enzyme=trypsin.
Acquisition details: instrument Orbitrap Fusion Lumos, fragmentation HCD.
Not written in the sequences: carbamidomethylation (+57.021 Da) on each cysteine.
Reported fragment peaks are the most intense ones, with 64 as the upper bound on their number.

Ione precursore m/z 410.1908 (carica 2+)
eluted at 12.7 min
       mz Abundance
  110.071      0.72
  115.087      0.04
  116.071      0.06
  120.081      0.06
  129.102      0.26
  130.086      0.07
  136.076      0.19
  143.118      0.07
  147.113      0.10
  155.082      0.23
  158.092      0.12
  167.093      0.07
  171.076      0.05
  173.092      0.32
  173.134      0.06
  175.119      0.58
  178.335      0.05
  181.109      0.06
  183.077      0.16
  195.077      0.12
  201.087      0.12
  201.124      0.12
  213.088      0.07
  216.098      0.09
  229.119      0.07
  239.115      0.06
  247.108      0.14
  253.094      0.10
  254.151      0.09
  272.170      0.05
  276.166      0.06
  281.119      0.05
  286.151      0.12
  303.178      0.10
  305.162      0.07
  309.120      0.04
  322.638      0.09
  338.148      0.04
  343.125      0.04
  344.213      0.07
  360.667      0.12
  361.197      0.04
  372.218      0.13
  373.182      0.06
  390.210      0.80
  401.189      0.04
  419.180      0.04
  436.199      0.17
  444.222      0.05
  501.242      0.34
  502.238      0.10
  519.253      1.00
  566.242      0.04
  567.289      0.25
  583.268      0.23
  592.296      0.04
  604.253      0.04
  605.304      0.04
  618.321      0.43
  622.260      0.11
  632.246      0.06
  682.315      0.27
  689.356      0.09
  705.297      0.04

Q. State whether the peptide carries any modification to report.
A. No, none.

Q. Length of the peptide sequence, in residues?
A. Length: 7 residues.

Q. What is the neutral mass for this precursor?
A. It comes to 818.367 Da, via (m/z − 1.00728) × 2.

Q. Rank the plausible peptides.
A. HDGSTFR
P(correct): 0.90

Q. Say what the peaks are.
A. 110.07: imm. H, 120.08: imm. F, 158.09: y(1)-NH3, 175.12: y(1), 253.09: b(2), 305.16: y(2)-NH3, 401.19: prec-H2O++, 567.29: y(5), 682.32: y(6)

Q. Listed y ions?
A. y1, y5 and y6.

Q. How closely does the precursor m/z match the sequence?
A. Calculated m/z 410.1908 implies an error of -0.1 ppm.